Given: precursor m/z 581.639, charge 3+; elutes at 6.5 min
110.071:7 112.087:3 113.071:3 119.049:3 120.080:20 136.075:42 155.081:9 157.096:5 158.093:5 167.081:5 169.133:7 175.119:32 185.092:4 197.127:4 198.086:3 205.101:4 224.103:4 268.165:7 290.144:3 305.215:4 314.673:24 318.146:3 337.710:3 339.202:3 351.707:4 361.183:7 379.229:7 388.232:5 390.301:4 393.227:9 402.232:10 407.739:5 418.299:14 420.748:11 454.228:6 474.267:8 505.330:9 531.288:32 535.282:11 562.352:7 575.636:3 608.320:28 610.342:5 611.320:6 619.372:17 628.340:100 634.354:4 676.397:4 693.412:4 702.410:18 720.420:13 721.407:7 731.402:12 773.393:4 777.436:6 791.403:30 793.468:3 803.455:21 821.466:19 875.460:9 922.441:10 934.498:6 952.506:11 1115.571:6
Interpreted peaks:
  175.119 y_1
  290.144 y_2
  361.183 y_3
  474.267 y_4
  531.288 y_5
  628.340 y_6
  314.673 y_6(2+)
  791.403 y_7
  922.441 y_8
  418.299 b_1
  505.330 b_2
  562.352 b_3
  619.372 b_4
  720.420 b_5
  821.466 b_6
  952.506 b_7
  1115.571 b_8
  158.093 y_1-NH3
  773.393 y_7-H2O
  702.410 b_5-H2O
  803.455 b_6-H2O
  934.498 b_7-H2O
  390.301 a_1
  793.468 a_6
  575.636 parent-H2O(3+)
  155.081 int PG
  268.165 int PGI
  318.146 int YPG
  339.202 int PGIA
  454.228 int PGIAD
  112.087 immonium R-NH3
  136.075 immonium Y
  305.215 intact tag
Matches:
1. [TMTpro]-LSGGTTMYPGIADR, near certain
Formula: C69[13C]7H124N18[15N]2O24S
Calculated monoisotopic mass: 1741.8994 Da
Bonds covered: 13 of 13
Neutral mass: 1741.895 Da
Specificity: one end was not made by the enzyme
Order taken from the database: none

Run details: The sample is from Homo sapiens. Sample details: run type: fraction series; material: spinal cord tissue; extract: high-pH reversed-phase peptide fraction; fraction: 87. For digestion, trypsin was used. Instrument and fragmentation method: Orbitrap Astral, HCD.